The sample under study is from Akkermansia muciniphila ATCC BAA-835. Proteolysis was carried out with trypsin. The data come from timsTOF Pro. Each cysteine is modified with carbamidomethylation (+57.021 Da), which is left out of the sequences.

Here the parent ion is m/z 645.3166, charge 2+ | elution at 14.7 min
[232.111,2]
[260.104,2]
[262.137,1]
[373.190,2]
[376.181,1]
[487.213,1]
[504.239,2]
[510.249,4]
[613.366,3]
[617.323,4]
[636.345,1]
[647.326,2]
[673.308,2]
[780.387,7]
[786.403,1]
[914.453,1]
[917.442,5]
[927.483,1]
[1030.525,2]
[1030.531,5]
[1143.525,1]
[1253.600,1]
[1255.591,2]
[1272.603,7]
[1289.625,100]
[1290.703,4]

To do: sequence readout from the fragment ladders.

Precursor m/z 645.3166, charge 2+, neutral mass 1288.619 Da.

y series, C-terminal residue first, counted from water plus a proton (19.018):
y2 262.137: +243.119 = a gap consistent with D + K, or G + W, or R + S
y3 376.181: +114.044 = N
y4 504.239: +128.058 = Q
y5 617.323: +113.084 = L/I
y6 780.387: +163.064 = Y
y7 917.442: +137.055 = H
y8 1030.531: +113.089 = L/I
MH+ minus the last y ion: 259.09 = a gap consistent with C(+57.02) + V, or M + Q

Here is the b series, read from the N-terminus and starting from a proton (1.007):
b2 260.104: +259.097 = a gap consistent with C(+57.02) + V, or M + Q
b3 373.190: +113.086 = L/I
b4 510.249: +137.059 = H
b5 673.308: +163.059 = Y
b6 786.403: +113.095 = L/I
b7 914.453: +128.050 = Q
b9 1143.525: +229.072 = a gap consistent with D + N
The last b ion falls 128.09 short of MH+ minus water, which corresponds to K

Joining the ladders at b 1143.525 and y 262.137: 115.03 = D

Partial sequence: [259.097]LHYLQNDK. L stands for leucine or isoleucine, which have the same mass.

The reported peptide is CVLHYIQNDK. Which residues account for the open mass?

C(+57.02)V accounts for the 259.097 gap (calc. 259.099).
Calculated mass 1288.623 Da; observed 1288.619 Da.

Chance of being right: 99%
What each peak is: 262.14 y2 +DK, 376.18 y3 +N, 504.24 y4 +Q, 617.32 y5 +I, 780.39 y6 +Y, 917.44 y7 +H, 1030.53 y8 +L, 260.10 b2 +CV, 373.19 b3 +L, 510.25 b4 +H, 673.31 b5 +Y, 786.40 b6 +I, 914.45 b7 +Q, 1143.53 b9 +ND, 487.21 y4-NH3, 232.11 a2, 1289.63 prec